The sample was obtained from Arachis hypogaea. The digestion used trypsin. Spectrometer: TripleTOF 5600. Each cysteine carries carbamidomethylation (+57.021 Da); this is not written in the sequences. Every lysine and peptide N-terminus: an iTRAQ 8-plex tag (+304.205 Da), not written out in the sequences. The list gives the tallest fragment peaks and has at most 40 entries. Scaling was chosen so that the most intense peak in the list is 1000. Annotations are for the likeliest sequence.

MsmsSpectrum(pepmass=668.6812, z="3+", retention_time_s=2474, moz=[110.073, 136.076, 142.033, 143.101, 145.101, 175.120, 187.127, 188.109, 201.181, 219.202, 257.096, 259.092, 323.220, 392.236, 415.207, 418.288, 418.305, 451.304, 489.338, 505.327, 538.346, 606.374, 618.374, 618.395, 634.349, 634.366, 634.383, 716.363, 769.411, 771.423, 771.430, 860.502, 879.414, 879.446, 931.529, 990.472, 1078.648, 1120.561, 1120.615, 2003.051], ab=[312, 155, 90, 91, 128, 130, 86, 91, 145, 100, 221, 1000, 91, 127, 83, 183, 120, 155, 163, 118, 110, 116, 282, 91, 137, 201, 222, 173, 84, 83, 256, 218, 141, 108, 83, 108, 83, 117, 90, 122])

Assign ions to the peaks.
y1	175.120
y6	716.363
y7	879.446
y9	1120.561
b2	505.327
b3	634.366
b4	771.430
y8-NH3	990.472
a3	606.374
imm. H	110.073
imm. Y	136.076

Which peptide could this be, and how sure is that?
SLEHLLQYGEQNIR
Match confidence: 99%

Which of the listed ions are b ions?
b2, b3 and b4.